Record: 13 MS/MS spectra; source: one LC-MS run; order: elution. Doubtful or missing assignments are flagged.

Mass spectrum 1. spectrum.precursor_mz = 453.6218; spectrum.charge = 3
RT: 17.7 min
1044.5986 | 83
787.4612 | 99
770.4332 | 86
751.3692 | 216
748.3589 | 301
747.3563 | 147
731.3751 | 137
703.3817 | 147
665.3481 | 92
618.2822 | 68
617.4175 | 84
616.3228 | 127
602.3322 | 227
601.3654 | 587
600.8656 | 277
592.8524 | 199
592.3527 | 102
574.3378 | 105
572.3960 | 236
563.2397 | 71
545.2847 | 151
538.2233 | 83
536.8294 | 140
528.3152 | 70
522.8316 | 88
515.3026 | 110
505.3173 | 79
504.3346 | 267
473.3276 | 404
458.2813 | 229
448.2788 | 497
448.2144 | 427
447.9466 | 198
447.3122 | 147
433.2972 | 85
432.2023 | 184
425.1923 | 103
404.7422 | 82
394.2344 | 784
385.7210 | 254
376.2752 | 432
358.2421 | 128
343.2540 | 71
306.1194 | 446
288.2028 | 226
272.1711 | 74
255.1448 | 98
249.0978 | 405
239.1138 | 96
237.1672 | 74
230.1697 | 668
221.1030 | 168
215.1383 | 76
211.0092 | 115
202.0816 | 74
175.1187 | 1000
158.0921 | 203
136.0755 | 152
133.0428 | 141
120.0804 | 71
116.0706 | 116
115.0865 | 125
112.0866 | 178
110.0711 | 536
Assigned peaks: 376.28 (y1+); 473.33 (y2+); 237.17 (y2++); 572.40 (y3+); 787.46 (b5+); 394.23 (b5++); 770.43 (b5-NH3+); 385.72 (b5-NH3++); 447.95 (prec-NH3+++); 112.09 (immonium R-NH3); 230.17 (whole tag)
Candidate peptides:
1. RK[TMT6plex]GTDVPK[TMT6plex]: very weak, 30%

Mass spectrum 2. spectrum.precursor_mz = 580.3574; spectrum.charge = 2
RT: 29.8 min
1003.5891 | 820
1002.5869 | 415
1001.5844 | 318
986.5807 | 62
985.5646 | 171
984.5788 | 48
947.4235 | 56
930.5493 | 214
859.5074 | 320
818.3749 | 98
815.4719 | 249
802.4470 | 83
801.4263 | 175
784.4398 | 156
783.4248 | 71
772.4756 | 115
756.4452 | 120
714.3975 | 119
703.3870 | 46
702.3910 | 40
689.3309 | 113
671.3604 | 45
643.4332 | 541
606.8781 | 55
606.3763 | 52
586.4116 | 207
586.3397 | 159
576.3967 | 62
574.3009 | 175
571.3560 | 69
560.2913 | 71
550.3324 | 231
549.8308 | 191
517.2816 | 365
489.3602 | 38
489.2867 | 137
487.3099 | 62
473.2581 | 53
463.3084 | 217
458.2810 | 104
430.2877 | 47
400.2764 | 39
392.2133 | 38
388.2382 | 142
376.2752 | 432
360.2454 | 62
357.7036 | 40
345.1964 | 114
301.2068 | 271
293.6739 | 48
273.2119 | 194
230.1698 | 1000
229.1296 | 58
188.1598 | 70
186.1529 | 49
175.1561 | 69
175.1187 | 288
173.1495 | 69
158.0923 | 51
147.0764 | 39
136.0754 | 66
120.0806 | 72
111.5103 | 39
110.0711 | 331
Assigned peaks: 376.28 (y1+); 489.36 (y2+); 586.41 (y3+); 643.43 (y4+); 772.48 (y5+); 859.51 (y6+); 301.21 (b1+); 388.24 (b2+); 517.28 (b3+); 574.30 (b4+); 671.36 (b5+); 784.44 (b6+); 273.21 (a1+); 360.25 (a2+); 489.29 (a3+); 756.45 (a6+); 571.36 (prec-H2O++); 230.17 (whole tag)
Candidate peptides:
1. [TMT6plex]-ASEGPLK[TMT6plex]: very strong, 99%
Formula: C46[13C]8H92N10[15N]2O15; Error: -1.0 ppm; Order not shown by the fragments: none

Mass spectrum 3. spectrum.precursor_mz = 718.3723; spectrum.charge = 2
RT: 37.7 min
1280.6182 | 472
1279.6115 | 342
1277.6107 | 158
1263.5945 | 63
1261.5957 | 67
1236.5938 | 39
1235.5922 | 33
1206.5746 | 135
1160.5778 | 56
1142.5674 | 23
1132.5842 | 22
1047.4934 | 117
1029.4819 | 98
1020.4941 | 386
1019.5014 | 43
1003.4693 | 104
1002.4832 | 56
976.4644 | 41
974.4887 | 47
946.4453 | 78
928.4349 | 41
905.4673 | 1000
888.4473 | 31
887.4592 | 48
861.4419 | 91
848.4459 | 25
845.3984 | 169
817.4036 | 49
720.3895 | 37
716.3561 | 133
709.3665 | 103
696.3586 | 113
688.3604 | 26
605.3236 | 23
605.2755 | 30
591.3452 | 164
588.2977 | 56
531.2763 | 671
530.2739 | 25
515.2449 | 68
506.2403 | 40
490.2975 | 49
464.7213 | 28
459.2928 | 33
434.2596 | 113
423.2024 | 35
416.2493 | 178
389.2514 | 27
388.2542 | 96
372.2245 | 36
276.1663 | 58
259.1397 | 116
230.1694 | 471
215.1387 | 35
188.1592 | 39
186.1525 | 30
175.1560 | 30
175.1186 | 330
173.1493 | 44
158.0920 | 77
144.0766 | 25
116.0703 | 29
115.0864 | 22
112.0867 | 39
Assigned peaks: 175.12 (y1+); 276.17 (y2+); 389.25 (y3+); 490.30 (y4+); 591.35 (y5+); 720.39 (y6+); 848.45 (y7+); 905.47 (y8+); 1020.49 (y9+); 416.25 (b1+); 531.28 (b2+); 588.30 (b3+); 716.36 (b4+); 845.40 (b5+); 946.45 (b6+); 1047.49 (b7+); 1160.58 (b8+); 158.09 (y1-NH3+); 259.14 (y2-NH3+); 372.22 (y3-NH3+); 887.46 (y8-H2O+); 888.45 (y8-NH3+); 1002.48 (y9-H2O+); 1003.47 (y9-NH3+); 928.43 (b6-H2O+); 1029.48 (b7-H2O+); 1142.57 (b8-H2O+); 388.25 (a1+); 688.36 (a4+); 817.40 (a5+); 1019.50 (a7+); 1132.58 (a8+); 709.37 (prec-H2O++); 215.14 (internal-TL); 112.09 (immonium R-NH3); 230.17 (whole tag)
Candidate peptides:
1. [TMT6plex]-WN[Deamidated]GQETTLTR: very strong, 99%
Formula: C59[13C]4H99N16[15N]O21; Error: -0.4 ppm; Order not shown by the fragments: none

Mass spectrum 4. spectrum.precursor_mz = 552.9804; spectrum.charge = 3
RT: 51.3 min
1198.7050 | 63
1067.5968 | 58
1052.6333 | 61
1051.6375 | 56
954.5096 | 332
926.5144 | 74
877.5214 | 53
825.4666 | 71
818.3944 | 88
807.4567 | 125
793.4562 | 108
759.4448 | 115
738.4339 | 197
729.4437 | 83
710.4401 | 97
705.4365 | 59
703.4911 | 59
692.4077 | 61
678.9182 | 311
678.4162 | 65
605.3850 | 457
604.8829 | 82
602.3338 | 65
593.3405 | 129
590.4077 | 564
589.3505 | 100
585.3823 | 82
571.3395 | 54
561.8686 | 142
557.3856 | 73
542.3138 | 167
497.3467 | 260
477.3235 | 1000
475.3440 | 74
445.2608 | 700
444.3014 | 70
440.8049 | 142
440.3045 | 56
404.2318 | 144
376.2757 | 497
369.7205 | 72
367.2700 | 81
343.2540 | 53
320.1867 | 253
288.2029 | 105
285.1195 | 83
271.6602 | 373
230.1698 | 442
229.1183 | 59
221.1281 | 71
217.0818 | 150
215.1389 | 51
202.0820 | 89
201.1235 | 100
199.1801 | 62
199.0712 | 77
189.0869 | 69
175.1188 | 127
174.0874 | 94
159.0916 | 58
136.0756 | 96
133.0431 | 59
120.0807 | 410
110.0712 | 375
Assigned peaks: 175.12 (y1+); 593.34 (y5+); 692.41 (y6+); 793.46 (y7+); 589.35 (b4+); 571.34 (b4-H2O+); 120.08 (immonium F); 230.17 (whole tag)
Candidate peptides:
1. K[TMT6plex]GSSFQTVSALFR: moderate, 75%
2. [TMT6plex]-KGSSFQTVSALFR: very weak, 10%
The doubt is over which residue is modified.

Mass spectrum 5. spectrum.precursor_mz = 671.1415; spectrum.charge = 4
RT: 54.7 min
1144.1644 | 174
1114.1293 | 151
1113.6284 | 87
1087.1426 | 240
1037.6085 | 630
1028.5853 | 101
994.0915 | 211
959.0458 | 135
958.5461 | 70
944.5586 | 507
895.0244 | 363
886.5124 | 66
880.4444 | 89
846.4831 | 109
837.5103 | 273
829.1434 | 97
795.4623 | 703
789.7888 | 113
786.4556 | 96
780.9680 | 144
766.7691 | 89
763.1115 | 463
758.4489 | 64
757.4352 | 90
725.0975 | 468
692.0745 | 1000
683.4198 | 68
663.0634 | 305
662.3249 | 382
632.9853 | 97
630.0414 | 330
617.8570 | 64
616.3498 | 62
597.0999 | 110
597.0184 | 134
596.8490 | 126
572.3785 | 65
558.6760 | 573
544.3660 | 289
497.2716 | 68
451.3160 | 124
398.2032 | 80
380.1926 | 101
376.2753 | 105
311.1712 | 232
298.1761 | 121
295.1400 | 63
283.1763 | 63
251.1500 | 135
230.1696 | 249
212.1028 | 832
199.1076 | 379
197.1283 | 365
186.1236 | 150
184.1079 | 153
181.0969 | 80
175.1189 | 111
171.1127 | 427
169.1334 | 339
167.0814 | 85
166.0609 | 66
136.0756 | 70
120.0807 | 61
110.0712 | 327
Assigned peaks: 376.28 (y1+); 544.37 (y3+); 451.32 (y4++); 572.38 (y6++); 780.97 (y9++); 837.51 (y10++); 558.68 (y10+++); 895.02 (y11++); 597.02 (y11+++); 944.56 (y12++); 630.04 (y12+++); 994.09 (y13++); 663.06 (y13+++); 1037.61 (y14++); 692.07 (y14+++); 1087.14 (y15++); 725.10 (y15+++); 1144.16 (y16++); 763.11 (y16+++); 795.46 (y17+++); 596.85 (y17++++); 829.14 (y18+++); 197.13 (b2+); 298.18 (b3+); 886.51 (y11-NH3++); 169.13 (a2+); 171.11 (internal-PT-CO); 181.10 (internal-PT-H2O); 184.11 (internal-PN-CO); 199.11 (internal-PT); 212.10 (internal-PN); 311.17 (internal-PNV); 398.20 (internal-PNVS); 497.27 (internal-PNVSV); 230.17 (whole tag); 597.10 (y17++++ 13C)
Candidate peptides:
1. VPTPNVSVVDLTC[Carbamidomethyl]RLEK[TMT6plex]PAK[TMT6plex]: very strong, 99%
Formula: C113[13C]8H207N29[15N]2O34S; Error: +0.6 ppm; Order not shown by the fragments: V1-P2, T12-R14, L15-E16, P18-A19

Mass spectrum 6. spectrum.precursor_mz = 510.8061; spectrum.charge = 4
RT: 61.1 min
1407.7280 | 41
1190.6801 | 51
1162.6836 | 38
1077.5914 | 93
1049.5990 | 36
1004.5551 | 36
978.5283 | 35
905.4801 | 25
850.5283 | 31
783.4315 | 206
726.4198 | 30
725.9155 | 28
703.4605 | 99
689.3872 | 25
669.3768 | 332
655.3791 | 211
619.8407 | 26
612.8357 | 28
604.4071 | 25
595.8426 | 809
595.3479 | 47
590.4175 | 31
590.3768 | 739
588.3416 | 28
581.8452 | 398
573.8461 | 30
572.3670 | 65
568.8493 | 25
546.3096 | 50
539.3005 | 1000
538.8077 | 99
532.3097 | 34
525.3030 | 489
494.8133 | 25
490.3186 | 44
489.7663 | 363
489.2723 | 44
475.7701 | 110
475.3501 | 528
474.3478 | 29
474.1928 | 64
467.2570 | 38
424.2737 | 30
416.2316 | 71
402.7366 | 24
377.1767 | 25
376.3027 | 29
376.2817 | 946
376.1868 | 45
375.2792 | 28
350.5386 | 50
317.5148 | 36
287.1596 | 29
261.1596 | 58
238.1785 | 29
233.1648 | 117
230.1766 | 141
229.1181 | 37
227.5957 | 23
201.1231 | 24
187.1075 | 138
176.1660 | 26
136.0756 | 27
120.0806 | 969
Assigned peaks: 376.28 (y1+); 475.35 (y2+); 238.18 (y2++); 590.38 (y3+); 703.46 (y4+); 850.53 (y5+); 474.19 (b4+); 416.23 (b5++); 978.53 (b6+); 489.77 (b6++); 1077.59 (b7+); 539.30 (b7++); 1190.68 (b8+); 595.84 (b8++); 669.38 (b9++); 725.92 (b10++); 783.43 (b11++); 572.37 (y3-H2O+); 1049.60 (a7+); 1162.68 (a8+); 201.12 (internal-LD-CO); 229.12 (internal-LD); 233.16 (internal-IF-CO); 261.16 (internal-IF); 376.19 (internal-FLD); 489.27 (internal-IFLD); 604.41 (internal-K[TMT6plex]FV); 120.08 (immonium F); 726.42 (b10++ 13C)
Candidate peptides:
1. SDRDK[TMT6plex]FVIFLDVK[TMT6plex]: strong, 90%
Formula: C89[13C]8H156N20[15N]2O25; Error: +6.5 ppm; Order not shown by the fragments: S1-D4

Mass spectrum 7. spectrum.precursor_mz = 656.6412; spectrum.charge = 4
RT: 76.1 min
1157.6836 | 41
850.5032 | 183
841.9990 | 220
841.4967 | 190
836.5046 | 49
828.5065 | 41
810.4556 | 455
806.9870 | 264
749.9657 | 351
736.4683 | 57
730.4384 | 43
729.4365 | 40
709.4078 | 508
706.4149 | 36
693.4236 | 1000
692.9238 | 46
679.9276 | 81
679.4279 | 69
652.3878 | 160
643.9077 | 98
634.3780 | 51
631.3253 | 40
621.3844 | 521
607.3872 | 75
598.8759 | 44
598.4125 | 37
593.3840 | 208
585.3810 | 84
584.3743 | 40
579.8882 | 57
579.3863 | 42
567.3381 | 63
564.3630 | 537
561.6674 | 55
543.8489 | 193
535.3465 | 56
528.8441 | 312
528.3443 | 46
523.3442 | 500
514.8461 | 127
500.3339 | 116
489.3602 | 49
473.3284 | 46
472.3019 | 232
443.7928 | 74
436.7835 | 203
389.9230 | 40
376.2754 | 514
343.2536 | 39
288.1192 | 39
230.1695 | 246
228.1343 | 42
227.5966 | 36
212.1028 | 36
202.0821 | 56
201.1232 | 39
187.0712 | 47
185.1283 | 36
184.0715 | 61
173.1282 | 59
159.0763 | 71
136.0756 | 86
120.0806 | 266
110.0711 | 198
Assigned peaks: 376.28 (y1+); 523.34 (y2+); 652.39 (y3+); 709.41 (y4+); 810.46 (y5+); 443.79 (b4++); 500.33 (b5++); 543.85 (b6++); 593.38 (b7++); 693.42 (b9++); 749.97 (b10++); 806.99 (b11++); 850.50 (b12++); 634.38 (y3-H2O+); 584.37 (b7-H2O++); 841.50 (b12-H2O++); 159.08 (internal-TG); 173.13 (internal-LS-CO); 184.07 (internal-NS-H2O); 185.13 (internal-AL); 187.07 (internal-GE); 201.12 (internal-LS); 202.08 (internal-NS); 228.13 (internal-LN); 288.12 (internal-TGE); 120.08 (immonium F); 230.17 (whole tag); 842.00 (b12-H2O++ 13C)
Candidate peptides:
1. [TMT6plex]-AVEK[TMT6plex]LSVEALNSLTGEFK[TMT6plex] at M+1: very strong, 99%
Formula: C110[13C]12H203N24[15N]3O35; Order not shown by the fragments: A1-K4, E8-A9

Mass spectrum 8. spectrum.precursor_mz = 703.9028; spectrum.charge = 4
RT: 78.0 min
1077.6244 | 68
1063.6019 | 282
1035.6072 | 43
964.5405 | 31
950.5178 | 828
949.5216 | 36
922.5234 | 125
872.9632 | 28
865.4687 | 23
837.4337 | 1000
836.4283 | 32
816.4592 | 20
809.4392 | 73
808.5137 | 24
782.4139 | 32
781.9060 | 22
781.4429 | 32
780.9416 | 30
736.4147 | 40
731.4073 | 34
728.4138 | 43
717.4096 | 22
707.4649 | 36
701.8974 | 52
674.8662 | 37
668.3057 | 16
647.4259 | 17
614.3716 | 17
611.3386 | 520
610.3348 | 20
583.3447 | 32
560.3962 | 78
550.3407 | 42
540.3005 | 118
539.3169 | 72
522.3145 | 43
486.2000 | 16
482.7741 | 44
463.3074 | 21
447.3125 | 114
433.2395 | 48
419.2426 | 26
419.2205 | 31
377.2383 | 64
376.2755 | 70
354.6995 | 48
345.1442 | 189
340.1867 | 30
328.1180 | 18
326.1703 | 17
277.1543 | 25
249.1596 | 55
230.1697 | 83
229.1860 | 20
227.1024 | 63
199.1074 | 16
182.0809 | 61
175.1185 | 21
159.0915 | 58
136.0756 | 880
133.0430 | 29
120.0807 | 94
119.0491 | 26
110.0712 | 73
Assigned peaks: 376.28 (y1+); 447.31 (y2+); 560.40 (y3+); 707.46 (y4+); 808.51 (y5+); 614.37 (b4+); 728.41 (b5+); 865.47 (b6+); 433.24 (b6++); 964.54 (b7+); 482.77 (b7++); 1077.62 (b8+); 539.32 (b8++); 701.90 (b11++); 781.91 (b12++); 872.96 (b14-H2O++); 110.07 (immonium H); 120.08 (immonium F); 133.04 (immonium C(cam)); 230.17 (whole tag); 782.41 (b12++ 13C)
Candidate peptides:
1. [TMT6plex]-IGVDNHVLPLDC[Carbamidomethyl]VTLQTFLAK[TMT6plex] at M+1: very strong, 99%
Formula: C122[13C]8H213N29[15N]2O35S; Order not shown by the fragments: I1-D4, P9-D11, V13-Q16

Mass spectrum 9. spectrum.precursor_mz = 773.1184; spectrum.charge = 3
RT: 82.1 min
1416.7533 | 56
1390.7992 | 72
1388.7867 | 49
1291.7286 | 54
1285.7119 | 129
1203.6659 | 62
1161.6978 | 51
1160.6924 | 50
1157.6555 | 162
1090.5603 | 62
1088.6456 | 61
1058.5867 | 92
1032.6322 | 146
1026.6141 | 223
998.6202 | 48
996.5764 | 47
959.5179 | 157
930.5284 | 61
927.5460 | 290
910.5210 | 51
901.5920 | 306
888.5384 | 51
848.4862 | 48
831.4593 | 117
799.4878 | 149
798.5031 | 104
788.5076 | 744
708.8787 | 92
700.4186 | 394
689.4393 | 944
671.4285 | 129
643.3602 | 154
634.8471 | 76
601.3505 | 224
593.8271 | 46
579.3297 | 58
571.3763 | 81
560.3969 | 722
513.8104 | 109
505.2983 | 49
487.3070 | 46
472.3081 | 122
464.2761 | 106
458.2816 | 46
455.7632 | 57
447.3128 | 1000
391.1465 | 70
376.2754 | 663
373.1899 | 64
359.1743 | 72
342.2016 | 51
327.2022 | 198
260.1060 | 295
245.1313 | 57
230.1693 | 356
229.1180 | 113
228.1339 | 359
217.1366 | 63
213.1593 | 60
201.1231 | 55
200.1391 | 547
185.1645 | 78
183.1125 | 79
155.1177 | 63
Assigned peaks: 376.28 (y1+); 447.31 (y2+); 560.40 (y3+); 689.44 (y4+); 788.51 (y5+); 901.59 (y6+); 1032.63 (y7+); 1160.69 (y8+); 1291.73 (y9+); 1390.80 (y10+); 228.13 (b2+); 327.20 (b3+); 798.50 (b5+); 927.55 (b6+); 464.28 (b6++); 1026.61 (b7+); 513.81 (b7++); 1157.66 (b8+); 579.33 (b8++); 1285.71 (b9+); 643.36 (b9++); 1416.75 (b10+); 708.88 (b10++); 671.43 (y4-H2O+); 910.52 (b6-NH3+); 455.76 (b6-NH3++); 505.30 (b7-NH3++); 634.85 (b9-NH3++); 200.14 (a2+); 998.62 (a7+); 185.16 (internal-LV-CO); 201.12 (internal-EV-CO); 213.16 (internal-LV); 217.14 (internal-ML-CO); 229.12 (internal-EV); 245.13 (internal-ML); 260.11 (internal-MQ); 342.20 (internal-LVE); 359.17 (internal-VMQ); 373.19 (internal-QML); 391.15 (internal-MQM); 472.31 (internal-NK[TMT6plex]); 487.31 (internal-K[TMT6plex]E); 571.38 (internal-VNK[TMT6plex]); 601.35 (internal-NK[TMT6plex]E); 700.42 (internal-VNK[TMT6plex]E); 230.17 (whole tag); 1161.70 (y8+ 13C)
Candidate peptides:
1. NLVNK[TMT6plex]EVMQMLVELAK[TMT6plex]: very strong, 99%
Formula: C97[13C]8H183N23[15N]2O28S2; Error: +0.8 ppm; Order not shown by the fragments: N1-L2, N4-K5

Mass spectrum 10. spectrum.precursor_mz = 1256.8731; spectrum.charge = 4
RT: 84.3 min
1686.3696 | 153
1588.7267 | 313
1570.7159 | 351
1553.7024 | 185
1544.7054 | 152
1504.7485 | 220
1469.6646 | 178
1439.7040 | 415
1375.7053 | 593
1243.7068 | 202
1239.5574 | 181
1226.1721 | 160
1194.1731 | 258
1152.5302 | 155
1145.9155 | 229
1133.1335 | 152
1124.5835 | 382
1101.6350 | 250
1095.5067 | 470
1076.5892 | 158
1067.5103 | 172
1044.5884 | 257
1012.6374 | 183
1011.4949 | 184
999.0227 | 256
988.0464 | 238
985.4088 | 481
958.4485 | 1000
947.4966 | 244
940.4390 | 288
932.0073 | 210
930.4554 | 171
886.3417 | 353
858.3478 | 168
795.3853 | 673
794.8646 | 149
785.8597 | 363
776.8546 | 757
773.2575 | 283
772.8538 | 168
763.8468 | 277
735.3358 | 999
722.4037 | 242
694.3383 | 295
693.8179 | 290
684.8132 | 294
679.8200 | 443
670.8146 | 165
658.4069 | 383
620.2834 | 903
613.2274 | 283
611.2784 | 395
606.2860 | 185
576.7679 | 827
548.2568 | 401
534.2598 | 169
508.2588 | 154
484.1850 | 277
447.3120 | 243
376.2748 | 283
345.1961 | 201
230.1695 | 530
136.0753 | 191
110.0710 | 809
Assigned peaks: 376.27 (y1+); 447.31 (y2+); 722.40 (y4+); 1011.49 (y7+); 1439.70 (y11+); 1076.59 (y15++); 1133.13 (y16++); 1226.17 (y17++); 1145.92 (y25+++); 345.20 (b1+); 508.26 (b2+); 694.34 (b3+); 795.39 (b4+); 958.45 (b5+); 1095.51 (b6+); 548.26 (b6++); 1152.53 (b7+); 576.77 (b7++); 1239.56 (b8+); 620.28 (b8++); 693.82 (b9++); 1588.73 (b11+); 794.86 (b11++); 658.41 (y4-CH4SO+); 947.50 (y7-CH4SO+); 1375.71 (y11-CH4SO+); 1504.75 (y12-CH4SO+); 1044.59 (y15-CH4SO++); 1194.17 (y17-CH4SO++); 940.44 (b5-H2O+); 611.28 (b8-H2O++); 684.81 (b9-H2O++); 1469.66 (b10-H2O+); 735.34 (b10-H2O++); 1570.72 (b11-H2O+); 785.86 (b11-H2O++); 930.46 (a5+); 1067.51 (a6+); 484.19 (internal-PPC[Carbamidomethyl]E); 613.23 (internal-PPC[Carbamidomethyl]EE); 773.26 (internal-PPC[Carbamidomethyl]EEC[Carbamidomethyl]); 110.07 (immonium H); 136.08 (immonium Y); 230.17 (whole tag)
Candidate peptides:
1. [TMT6plex]-DYWTYHGSFTTPPC[Carbamidomethyl]EEC[Carbamidomethyl]IVWLLLK[TMT6plex]EPMTVSSDQM[Oxidation]AK[TMT6plex] at M+1: very strong, 99%
Formula: C218[13C]12H347N48[15N]3O66S4; Order not shown by the fragments: P12-V19, L22-E25, P26-V29, S30-D32, Q33-M34

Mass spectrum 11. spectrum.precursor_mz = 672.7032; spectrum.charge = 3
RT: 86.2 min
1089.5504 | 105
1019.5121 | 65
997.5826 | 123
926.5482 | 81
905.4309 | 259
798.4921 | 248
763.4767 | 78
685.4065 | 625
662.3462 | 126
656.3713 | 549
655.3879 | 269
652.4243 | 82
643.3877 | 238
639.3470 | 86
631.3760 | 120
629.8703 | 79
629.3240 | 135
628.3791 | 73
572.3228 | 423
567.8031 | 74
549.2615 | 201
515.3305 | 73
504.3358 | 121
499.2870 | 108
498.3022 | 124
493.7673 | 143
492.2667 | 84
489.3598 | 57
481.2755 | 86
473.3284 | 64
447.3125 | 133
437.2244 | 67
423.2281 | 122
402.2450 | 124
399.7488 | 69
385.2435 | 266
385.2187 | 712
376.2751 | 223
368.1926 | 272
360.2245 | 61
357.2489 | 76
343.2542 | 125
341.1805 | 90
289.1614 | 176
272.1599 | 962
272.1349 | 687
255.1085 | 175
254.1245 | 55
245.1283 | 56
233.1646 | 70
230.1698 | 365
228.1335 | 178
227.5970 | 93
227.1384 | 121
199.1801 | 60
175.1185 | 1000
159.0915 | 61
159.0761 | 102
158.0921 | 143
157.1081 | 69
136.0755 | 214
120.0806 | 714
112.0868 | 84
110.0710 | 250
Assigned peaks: 175.12 (y1+); 549.26 (y5+); 662.35 (y6+); 905.43 (y8+); 1089.55 (y10+); 343.25 (b1+); 572.32 (b4+); 685.41 (b5+); 798.49 (b6+); 926.55 (b7+); 997.58 (b8+); 157.11 (y1-H2O+); 158.09 (y1-NH3+); 112.09 (immonium R-NH3); 230.17 (whole tag)
Candidate peptides:
1. [TMT6plex]-LGGDLLQALNEITESGR at M+1: very strong, 99%
Formula: C83[13C]4H148N23[15N]O30; Order not shown by the fragments: G2-D4, N10-E11, T13-G16

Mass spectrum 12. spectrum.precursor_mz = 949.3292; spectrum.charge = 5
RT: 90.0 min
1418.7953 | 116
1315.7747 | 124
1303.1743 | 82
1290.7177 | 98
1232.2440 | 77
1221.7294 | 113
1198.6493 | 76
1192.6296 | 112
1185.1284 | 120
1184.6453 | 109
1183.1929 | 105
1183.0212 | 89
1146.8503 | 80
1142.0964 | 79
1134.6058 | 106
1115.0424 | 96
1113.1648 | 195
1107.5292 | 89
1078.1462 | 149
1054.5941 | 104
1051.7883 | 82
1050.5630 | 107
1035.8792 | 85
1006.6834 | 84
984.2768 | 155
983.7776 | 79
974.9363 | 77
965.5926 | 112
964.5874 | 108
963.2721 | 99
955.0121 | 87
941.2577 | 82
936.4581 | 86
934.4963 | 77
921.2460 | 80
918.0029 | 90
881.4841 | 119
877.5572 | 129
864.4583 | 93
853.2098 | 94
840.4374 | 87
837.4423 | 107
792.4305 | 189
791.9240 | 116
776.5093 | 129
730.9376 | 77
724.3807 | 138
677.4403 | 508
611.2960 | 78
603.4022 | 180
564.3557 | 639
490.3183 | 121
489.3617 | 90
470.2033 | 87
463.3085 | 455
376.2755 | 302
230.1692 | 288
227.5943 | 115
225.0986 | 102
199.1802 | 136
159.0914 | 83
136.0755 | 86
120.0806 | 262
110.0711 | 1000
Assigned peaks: 376.28 (y1+); 463.31 (y2+); 564.36 (y3+); 677.44 (y4+); 776.51 (y5+); 877.56 (y6+); 964.59 (y7+); 1221.73 (y10+); 1113.16 (y17++); 611.30 (b5+); 724.38 (b6+); 791.92 (b14++); 1290.72 (b12-H2O+); 199.18 (a2+); 225.10 (internal-SH); 110.07 (immonium H); 120.08 (immonium F); 230.17 (whole tag); 792.43 (b14++ 13C); 965.59 (y7+ 13C)
Candidate peptides:
1. LLSHC[Carbamidomethyl]LLVTLASHHPADFTPAVHASLDK[TMT6plex]FLASVSTVLTSK[TMT6plex]: weak, 45%
2. LLSHC[Carbamidomethyl]LLVTLASHHPADFTPAVHASLDK[TMT6plex]FIASVSTVLTSK[TMT6plex]: weak, 45%
Mass alone cannot separate the I and L versions.

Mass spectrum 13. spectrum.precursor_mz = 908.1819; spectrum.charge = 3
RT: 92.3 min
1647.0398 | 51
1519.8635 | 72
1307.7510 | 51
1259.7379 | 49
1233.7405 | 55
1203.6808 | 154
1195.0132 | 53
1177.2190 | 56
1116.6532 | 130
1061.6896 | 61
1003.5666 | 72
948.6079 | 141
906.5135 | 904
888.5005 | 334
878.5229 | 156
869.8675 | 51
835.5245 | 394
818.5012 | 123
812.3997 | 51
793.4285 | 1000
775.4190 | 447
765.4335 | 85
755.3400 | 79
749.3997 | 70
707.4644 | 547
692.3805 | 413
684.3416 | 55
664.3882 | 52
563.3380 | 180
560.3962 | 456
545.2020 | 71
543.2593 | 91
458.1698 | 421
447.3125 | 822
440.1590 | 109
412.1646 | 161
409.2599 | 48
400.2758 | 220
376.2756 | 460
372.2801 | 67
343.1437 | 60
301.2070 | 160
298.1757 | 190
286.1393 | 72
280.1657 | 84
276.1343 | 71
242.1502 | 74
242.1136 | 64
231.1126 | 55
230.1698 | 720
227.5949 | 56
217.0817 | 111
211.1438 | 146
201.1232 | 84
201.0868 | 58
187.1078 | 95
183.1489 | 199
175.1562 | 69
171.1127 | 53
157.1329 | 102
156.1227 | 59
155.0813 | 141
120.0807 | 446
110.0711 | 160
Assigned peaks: 376.28 (y1+); 447.31 (y2+); 560.40 (y3+); 707.46 (y4+); 835.52 (y5+); 948.61 (y6+); 1061.69 (y7+); 1233.74 (y9+); 301.21 (b1+); 400.28 (b2+); 563.34 (b3+); 692.38 (b4+); 793.43 (b5+); 906.51 (b6+); 1003.57 (b7+); 1116.65 (b8+); 1203.68 (b9+); 818.50 (y5-NH3+); 775.42 (b5-H2O+); 888.50 (b6-H2O+); 372.28 (a2+); 664.39 (a4+); 765.43 (a5+); 878.52 (a6+); 155.08 (internal-PG); 183.15 (internal-IP-CO); 201.12 (internal-LS); 211.14 (internal-IP); 242.11 (internal-SPG); 242.15 (internal-LQ); 276.13 (internal-QF); 280.17 (internal-PLS-H2O); 286.14 (internal-GDL); 298.18 (internal-PLS); 343.14 (internal-PGMG); 458.17 (internal-PGMGD); 120.08 (immonium F); 230.17 (whole tag)
Candidate peptides:
1. [TMT6plex]-AVYETIPLSPGMGDLLQFIAK[TMT6plex] at M+1: very strong, 99%
Formula: C121[13C]8H207N25[15N]2O34S; Order not shown by the fragments: P10-M12, G13-D14

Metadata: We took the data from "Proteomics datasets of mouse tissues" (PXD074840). Sample origin: Mus musculus. Sample conditions: strain: C57BL/6N; sex: male and female mixed in TMT set. Digestion enzyme: trypsin. Setup: Orbitrap Exploris 240, HCD.